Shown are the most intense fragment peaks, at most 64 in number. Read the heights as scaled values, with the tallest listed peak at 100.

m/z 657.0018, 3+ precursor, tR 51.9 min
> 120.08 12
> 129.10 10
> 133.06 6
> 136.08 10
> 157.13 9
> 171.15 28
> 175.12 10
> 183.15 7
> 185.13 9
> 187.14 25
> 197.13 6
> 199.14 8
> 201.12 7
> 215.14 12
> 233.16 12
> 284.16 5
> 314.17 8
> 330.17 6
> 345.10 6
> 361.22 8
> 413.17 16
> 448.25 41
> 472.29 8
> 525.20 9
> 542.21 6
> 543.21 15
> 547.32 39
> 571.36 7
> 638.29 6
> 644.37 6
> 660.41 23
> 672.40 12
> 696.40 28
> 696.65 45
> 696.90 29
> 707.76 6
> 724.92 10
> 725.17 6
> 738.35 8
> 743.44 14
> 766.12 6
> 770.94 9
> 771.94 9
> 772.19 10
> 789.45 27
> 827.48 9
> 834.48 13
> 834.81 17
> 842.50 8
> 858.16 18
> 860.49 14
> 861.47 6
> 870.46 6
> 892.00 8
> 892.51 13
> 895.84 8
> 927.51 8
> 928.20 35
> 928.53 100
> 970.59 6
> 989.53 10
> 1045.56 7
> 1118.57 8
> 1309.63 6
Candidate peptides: {"FIAENYLEEAELVSSVR": "99%"}
Chemical formula: C88H137N21O30 | Calculated mass: 1967.9840 Da | Share of listed intensity explained: 26% | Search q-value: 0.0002 | Stretches of unproven order: F1-Y6, S15-V16
Peaks accounted for: y4 (448.25); y5 (547.32); y7 (789.45); y6 (660.41); y8 (860.49); immonium F (120.08); a2 (233.16); immonium Y (136.08); y9 (989.53); y1 (175.12); y3 (361.22); b6 (738.35); int. IAE (314.17); y10 (1118.57)

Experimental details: Digest: trypsin. Spectra were acquired by HCD fragmentation; the instrument was LTQ Orbitrap Elite.